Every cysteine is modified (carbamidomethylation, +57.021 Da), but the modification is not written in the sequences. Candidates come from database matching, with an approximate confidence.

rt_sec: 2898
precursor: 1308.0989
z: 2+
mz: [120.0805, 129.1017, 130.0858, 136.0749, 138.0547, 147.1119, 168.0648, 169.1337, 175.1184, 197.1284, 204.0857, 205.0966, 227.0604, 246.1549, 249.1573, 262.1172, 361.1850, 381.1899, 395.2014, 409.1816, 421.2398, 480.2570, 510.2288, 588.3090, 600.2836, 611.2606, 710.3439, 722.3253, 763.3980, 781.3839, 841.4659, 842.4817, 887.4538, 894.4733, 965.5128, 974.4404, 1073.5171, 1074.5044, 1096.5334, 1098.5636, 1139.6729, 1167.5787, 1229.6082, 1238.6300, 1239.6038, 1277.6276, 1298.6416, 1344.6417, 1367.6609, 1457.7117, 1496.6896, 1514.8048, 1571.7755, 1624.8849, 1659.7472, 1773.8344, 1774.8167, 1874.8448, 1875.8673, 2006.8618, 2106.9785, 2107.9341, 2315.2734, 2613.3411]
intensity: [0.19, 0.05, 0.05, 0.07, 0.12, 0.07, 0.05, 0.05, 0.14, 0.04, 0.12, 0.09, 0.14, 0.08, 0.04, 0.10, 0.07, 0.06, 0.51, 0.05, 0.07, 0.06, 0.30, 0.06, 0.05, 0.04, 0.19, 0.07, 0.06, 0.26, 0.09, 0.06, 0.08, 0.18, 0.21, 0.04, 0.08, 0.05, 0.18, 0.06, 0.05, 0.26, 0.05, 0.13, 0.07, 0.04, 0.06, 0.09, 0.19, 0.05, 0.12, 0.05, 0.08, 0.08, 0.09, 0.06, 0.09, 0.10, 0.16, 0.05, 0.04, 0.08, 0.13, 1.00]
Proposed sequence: GFGFVTMTNYDEAAM[Oxidation]AIASLNGYR
Confidence in the match: 0.90
Modified residues: oxidation on M15 | Formula: C115H171N29O37S2 | Calculated monoisotopic mass: 2614.1832 Da | Precursor mass error: +0.0 ppm | Intensity explained: 23% | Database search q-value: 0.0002 | Observed mass: 2614.183 Da | Residues the ladder does not order: G1-F2, N9-L20, G22-Y23
Explained peaks: 175.1184 -> y1 | 395.2014 -> y3 | 1774.8167 -> y16 | 1875.8673 -> y17 | 2006.8618 -> y18 | 2107.9341 -> y19 | 205.0966 -> b2 | 262.1172 -> b3 | 409.1816 -> b4 | 2106.9785 -> b20 | 722.3253 -> b7-H2O | 381.1899 -> a4 | 120.0805 -> immonium F | 136.0749 -> immonium Y

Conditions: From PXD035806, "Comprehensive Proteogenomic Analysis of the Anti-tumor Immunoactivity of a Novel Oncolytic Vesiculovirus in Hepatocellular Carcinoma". Species: Mus musculus. Experimental condition: extract: FFPE tissue, SDS lysis, FASP trypsin digestion. The peptides come from proteins digested with trypsin. The instrument in this experiment was Orbitrap Exploris 480.